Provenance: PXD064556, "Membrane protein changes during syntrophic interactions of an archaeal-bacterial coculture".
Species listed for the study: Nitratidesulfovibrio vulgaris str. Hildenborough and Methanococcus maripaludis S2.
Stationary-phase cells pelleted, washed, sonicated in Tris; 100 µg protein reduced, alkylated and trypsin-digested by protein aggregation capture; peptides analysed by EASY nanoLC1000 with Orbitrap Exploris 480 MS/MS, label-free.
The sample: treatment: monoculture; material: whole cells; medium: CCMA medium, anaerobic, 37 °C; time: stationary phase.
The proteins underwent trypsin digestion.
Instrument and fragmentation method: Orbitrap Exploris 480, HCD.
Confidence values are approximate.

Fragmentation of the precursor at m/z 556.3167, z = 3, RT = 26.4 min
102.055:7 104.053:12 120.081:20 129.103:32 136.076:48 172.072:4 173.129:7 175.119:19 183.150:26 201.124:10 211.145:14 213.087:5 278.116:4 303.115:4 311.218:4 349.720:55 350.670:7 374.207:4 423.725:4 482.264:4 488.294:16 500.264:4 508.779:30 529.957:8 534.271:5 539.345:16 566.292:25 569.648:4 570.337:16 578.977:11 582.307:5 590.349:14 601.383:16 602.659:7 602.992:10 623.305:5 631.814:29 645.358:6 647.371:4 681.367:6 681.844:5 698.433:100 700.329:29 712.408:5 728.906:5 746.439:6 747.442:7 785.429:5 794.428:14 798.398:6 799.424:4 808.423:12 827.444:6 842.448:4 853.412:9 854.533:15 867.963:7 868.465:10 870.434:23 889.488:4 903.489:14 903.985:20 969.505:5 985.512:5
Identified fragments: y4 at 488.294, y5 at 601.383, y6 at 698.433, y6²⁺ at 349.720, y8 at 854.533, y11²⁺ at 590.349, y12²⁺ at 647.371, y13²⁺ at 728.906, y14²⁺ at 785.429, b2 at 211.145, b3 at 374.207, b6 at 700.329, b8 at 870.434, b9 at 969.505, y1-H2O at 129.103, b8-NH3 at 853.412, a2 at 183.150, a8 at 842.448, internal PD at 213.087, internal YN at 278.116, internal PDIGV at 482.264, Y immonium at 136.076
Sequence: PLYNPDIGVPLGQRK
Confidence: 0.99
Elemental formula: C76H123N21O21 | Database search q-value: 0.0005 | Taxon: Methanococcus maripaludis | Residues whose order the peaks leave open: P5-D6, G12-K15